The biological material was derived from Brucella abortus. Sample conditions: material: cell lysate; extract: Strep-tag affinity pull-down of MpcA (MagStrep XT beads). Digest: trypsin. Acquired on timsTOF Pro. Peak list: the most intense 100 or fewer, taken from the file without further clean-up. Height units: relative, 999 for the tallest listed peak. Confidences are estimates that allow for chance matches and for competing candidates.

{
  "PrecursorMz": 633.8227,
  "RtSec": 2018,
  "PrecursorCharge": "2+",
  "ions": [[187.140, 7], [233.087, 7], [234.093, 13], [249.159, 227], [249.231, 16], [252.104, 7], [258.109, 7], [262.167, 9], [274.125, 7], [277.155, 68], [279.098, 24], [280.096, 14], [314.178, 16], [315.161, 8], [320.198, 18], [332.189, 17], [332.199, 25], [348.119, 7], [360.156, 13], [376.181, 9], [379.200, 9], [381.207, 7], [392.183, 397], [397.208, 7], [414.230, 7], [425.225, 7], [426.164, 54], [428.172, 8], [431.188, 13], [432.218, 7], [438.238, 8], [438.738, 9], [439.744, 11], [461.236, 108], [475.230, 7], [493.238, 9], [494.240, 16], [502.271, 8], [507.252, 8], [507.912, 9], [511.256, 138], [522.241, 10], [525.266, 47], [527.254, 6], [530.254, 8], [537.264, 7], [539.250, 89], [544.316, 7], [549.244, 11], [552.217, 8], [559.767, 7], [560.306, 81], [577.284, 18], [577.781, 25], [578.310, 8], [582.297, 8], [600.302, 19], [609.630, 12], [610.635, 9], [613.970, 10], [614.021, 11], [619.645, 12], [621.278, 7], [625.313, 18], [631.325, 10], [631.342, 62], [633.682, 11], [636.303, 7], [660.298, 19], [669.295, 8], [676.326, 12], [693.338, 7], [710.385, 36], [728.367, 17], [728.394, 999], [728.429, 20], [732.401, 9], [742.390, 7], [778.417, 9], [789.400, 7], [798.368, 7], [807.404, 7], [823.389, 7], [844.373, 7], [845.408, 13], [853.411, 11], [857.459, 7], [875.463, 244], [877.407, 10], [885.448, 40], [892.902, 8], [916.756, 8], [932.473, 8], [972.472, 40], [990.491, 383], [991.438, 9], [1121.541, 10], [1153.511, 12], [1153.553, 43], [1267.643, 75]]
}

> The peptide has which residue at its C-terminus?
Lysine (K)

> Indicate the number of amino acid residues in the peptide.
A total of 11 residues.

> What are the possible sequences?
#1 LYDFPAVEQGK (99%)

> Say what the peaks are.
a2 249.16, int(EQ) 258.11, b2 277.16, int(YD) 279.10, int(DFP) 360.16, b3 392.18, int(PAVE) 397.21, int(YDF) 426.16, y8(2+) 438.24, y8(2+) iso1 438.74, y4 461.24, a4 511.26, int(PAVEQ) 525.27, b4 539.25, y5 560.31, y10(2+) 577.28, y10(2+) iso1 577.78, parent-NH3(2+) 625.31, y6 631.34, b5 636.30, y7-H2O 710.39, y7 728.39, y8-H2O 857.46, y8 875.46, y9-H2O 972.47, y9 990.49, y10 1153.55

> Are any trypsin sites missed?
It has none.

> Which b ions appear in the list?
b2, b3, b4 and b5.

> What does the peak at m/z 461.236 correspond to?
The signal at m/z 461.236 corresponds to y4, namely the last 4 residues (EQGK), charge 1+.

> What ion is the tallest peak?
The ion y7 accounts for m/z 728.394: the last 7 residues (PAVEQGK), charge 1+.